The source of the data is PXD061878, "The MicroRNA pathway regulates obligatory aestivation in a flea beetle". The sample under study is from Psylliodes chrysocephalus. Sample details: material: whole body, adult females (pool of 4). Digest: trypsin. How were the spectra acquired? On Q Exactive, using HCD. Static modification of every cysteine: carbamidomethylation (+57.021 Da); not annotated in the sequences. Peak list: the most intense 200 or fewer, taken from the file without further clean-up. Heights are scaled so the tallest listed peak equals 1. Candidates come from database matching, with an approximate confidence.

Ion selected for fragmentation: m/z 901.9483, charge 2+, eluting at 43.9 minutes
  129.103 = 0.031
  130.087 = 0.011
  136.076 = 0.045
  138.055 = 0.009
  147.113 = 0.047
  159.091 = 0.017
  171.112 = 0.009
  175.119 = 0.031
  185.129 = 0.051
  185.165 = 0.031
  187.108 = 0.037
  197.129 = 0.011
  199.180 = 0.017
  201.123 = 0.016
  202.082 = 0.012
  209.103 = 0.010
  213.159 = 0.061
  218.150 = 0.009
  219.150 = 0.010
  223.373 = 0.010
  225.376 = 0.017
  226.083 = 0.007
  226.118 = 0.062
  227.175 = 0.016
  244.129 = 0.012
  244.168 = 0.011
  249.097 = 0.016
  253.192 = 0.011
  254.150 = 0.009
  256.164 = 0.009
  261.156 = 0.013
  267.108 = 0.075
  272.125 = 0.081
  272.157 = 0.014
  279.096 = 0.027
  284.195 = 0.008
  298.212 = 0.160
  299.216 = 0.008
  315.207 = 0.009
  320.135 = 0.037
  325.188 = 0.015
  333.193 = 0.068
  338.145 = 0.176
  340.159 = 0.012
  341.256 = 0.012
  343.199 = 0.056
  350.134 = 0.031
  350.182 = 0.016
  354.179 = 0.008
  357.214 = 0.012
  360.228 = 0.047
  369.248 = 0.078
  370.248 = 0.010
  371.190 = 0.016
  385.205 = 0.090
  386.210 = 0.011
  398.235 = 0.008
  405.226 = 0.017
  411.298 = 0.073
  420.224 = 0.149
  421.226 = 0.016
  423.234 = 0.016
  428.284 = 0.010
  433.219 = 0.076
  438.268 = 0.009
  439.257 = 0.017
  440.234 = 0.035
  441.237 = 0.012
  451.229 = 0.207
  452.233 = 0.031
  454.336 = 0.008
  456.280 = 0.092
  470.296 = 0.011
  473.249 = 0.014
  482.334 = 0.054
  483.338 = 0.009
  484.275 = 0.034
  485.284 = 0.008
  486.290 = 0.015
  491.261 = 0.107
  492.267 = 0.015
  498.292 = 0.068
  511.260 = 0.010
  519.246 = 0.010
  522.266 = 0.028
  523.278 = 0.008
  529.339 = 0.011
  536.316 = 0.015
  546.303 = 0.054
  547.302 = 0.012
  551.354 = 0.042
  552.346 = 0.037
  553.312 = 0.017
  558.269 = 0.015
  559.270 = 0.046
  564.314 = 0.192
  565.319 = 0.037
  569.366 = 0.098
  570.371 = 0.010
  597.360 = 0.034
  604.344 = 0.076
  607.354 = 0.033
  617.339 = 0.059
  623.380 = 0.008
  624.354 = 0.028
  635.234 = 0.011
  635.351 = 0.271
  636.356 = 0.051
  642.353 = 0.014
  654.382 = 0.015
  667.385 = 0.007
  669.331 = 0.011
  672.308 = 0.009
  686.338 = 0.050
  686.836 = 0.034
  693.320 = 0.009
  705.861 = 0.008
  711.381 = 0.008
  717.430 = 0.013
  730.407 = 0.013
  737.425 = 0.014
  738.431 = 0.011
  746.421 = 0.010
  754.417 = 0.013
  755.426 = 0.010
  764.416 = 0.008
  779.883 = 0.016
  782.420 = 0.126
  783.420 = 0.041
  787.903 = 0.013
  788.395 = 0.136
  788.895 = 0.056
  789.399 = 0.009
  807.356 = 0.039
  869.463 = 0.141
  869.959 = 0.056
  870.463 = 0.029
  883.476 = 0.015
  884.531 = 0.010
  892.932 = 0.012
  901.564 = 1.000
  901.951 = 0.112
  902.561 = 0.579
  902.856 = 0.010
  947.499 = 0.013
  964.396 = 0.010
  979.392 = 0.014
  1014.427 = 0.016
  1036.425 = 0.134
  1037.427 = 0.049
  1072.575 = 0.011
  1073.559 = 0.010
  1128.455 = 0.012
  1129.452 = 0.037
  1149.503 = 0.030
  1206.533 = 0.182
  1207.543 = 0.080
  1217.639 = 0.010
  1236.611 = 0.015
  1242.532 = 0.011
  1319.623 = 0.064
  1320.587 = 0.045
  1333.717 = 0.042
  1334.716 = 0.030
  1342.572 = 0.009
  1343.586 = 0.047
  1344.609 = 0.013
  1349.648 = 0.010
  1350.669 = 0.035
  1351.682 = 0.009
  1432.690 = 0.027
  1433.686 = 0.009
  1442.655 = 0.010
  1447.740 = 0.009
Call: VN[+0.9840]GVLIGIGGDGGSSGSNNK, probability 98%
PTMs: deamidation on N2 | Formula: C73H123N23O30 | Theoretical neutral mass: 1801.8806 Da | Intensity explained: 18% | Source protein: Sushi domain-containing protein (PSYICH_LOCUS70, A0A9P0CID1) | Species: Psylliodes chrysocephalus | Precursor neutral mass: 1801.882 Da | Residues the ladder does not order: V1-G3, G10-D11, G16-N18
Fragment matches:
ion	m/z
y1	147.11
y2	261.16
y5	519.25
y7	693.32
y9	807.36
y11	979.39
y12	1036.43
y13	1149.50
y14	1206.53
y15	1319.62
y16	1432.69
b3	272.13
b4	371.19
b5	484.28
b6	597.36
b7	654.38
y1-H2O	129.10
y1-NH3	130.09
a2	187.11
a3	244.13
a4	343.20
a5	456.28
a6	569.37
precursor-H2O²⁺	892.93
precursor²⁺	901.95
a6 iso1	570.37
y12 iso1	1037.43
y14 iso1	1207.54
y16 iso1	1433.69